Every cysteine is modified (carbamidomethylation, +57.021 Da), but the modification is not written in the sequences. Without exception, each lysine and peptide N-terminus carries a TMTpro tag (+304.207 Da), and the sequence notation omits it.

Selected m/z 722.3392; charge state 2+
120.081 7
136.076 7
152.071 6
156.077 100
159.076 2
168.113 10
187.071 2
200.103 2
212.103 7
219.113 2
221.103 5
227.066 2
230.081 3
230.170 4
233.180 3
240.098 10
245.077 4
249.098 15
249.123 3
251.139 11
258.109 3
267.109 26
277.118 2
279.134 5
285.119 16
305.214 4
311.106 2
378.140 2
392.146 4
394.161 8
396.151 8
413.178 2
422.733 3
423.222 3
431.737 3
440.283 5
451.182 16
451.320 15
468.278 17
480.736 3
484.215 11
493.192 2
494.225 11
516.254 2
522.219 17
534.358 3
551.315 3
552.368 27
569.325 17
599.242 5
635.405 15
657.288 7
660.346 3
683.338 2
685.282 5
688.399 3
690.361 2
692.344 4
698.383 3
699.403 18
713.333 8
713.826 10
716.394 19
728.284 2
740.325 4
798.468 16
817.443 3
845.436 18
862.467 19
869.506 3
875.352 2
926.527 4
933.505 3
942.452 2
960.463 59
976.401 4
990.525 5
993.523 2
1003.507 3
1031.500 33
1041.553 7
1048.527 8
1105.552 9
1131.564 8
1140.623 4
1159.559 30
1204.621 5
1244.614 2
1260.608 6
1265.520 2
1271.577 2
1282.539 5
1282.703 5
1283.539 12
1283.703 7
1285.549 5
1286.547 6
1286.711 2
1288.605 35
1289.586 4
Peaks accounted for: 156.077 -> y1+, 285.119 -> y2+, 413.178 -> y3+, 484.215 -> y4+, 599.242 -> y5+, 728.284 -> y6+, 875.352 -> y7+, 976.401 -> y8+, 468.278 -> b1+, 569.325 -> b2+, 716.394 -> b3+, 845.436 -> b4+, 960.463 -> b5+, 1031.500 -> b6+, 1159.559 -> b7+, 1288.605 -> b8+, 267.109 -> y2-H2O+, 396.151 -> y3-NH3+, 551.315 -> b2-H2O+, 698.383 -> b3-H2O+, 942.452 -> b5-H2O+, 1271.577 -> b8-NH3+, 440.283 -> a1+, 688.399 -> a3+, 817.443 -> a4+, 1003.507 -> a6+, 1131.564 -> a7+, 1260.608 -> a8+, 713.333 -> precursor-H2O++, 713.826 -> precursor-NH3++, 159.076 -> int DA-CO, 187.071 -> int DA, 200.103 -> int AQ, 227.066 -> int ED-H2O, 240.098 -> int QE-H2O, 245.077 -> int ED, 249.123 -> int TF, 258.109 -> int QE, 277.118 -> int FE, 392.146 -> int FED, 493.192 -> int TFED, 120.081 -> imm F, 136.076 -> imm Y, 305.214 -> cleaved tag
Peptide candidates:
#1 YTFEDAQEH [99%]
Mods: only the fixed ones
Molecular formula: C58[13C]7H91N13[15N]2O22
Monoisotopic mass: 1442.6639 Da
Precursor mass error: -0.0 ppm
Bonds covered: 8 of 8
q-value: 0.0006
Measured neutral mass: 1442.664 Da

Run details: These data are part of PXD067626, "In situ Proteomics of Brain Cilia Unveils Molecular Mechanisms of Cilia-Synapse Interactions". Taxon: Mus musculus. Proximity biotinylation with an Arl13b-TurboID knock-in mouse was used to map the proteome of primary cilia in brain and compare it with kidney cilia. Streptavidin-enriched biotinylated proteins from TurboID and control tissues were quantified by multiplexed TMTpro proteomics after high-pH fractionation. Sample details: extract: streptavidin-enriched biotinylated proteins; fraction: fraction 2. The sample was digested using trypsin. Ions fragmented via HCD.